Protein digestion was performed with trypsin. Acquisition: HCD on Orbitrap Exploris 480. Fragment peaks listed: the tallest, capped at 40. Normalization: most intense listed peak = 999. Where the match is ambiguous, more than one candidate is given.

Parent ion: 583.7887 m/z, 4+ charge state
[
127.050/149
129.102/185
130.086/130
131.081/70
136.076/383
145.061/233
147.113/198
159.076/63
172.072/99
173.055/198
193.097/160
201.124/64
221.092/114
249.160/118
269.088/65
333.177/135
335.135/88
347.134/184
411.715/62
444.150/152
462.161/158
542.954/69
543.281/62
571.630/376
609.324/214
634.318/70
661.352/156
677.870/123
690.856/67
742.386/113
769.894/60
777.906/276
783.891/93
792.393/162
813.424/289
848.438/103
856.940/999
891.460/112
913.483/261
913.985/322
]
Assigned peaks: 147.11 y1 +K, 333.18 y3 +GE, 661.35 y6 +TNL, 792.39 y7 +M, 891.46 y8 +V, 677.87 y11²⁺ +LRH[Carbamidomethyl], 742.39 y12²⁺ +E, 777.91 y13²⁺ +A, 813.42 y14²⁺ +A, 856.94 y15²⁺ +S, 571.63 y15³⁺, 913.48 y16²⁺ +I, 609.32 y16³⁺, 173.06 b2 +DG, 129.10 y1-H2O, 130.09 y1-NH3, 269.09 b3-H2O, 145.06 a2, 131.08 int(SA-CO), 159.08 int(SA), 172.07 int(GN), 193.10 int(GY-CO), 201.12 int(IS), 221.09 int(GY), 335.14 int(NGY), 136.08 imm Y, 913.99 y16²⁺+i
Candidates, best first:
* DGNGYISAAELRH[Carbamidomethyl]VMTNLGEK 0.65
* other 0.35
Precursor neutral mass: 2331.126 Da